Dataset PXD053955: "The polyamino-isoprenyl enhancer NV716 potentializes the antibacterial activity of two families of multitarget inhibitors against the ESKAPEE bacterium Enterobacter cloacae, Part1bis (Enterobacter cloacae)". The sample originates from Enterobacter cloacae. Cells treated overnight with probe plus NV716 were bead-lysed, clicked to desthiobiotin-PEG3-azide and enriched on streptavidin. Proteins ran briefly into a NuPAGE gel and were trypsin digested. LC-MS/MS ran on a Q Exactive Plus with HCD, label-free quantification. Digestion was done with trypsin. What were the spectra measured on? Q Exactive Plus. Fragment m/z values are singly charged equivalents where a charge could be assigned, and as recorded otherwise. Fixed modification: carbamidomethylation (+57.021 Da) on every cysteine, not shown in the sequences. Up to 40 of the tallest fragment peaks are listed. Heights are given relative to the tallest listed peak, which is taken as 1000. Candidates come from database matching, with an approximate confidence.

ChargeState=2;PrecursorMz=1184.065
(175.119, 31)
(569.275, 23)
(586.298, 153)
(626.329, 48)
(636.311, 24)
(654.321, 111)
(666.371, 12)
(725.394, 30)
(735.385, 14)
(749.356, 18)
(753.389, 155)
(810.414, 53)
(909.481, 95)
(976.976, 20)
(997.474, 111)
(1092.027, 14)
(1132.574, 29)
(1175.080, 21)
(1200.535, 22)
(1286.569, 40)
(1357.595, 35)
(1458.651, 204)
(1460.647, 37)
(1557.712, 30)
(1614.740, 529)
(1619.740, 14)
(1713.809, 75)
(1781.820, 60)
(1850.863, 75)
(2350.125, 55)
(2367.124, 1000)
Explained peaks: 175.119 (y1), 569.275 (y5-NH3), 586.298 (y5), 626.329 (a7), 636.311 (b7-H2O), 654.321 (b7), 725.394 (a8), 735.385 (b8-H2O), 749.356 (y6), 753.389 (b8), 810.414 (b9), 909.481 (b10), 997.474 (y8), 1286.569 (y11), 1357.595 (y12), 1458.651 (y13), 1557.712 (y14), 1614.740 (y15), 1713.809 (y16), 1781.820 (b18), 1850.863 (y17), 2367.124 (precursor)
Possible sequences:
  SVGATTHVGVTASSDTFYPGQER: 99%
Modified residues: none
Molecular formula: C101H155N29O37
Calculated monoisotopic mass: 2366.1139 Da
Share of listed intensity explained: 93%
Bonds covered: 11 of 22
Taxon: Enterobacter cloacae
Order not shown by the fragments: S1-T6, S13-D15, T16-F17, P19-E22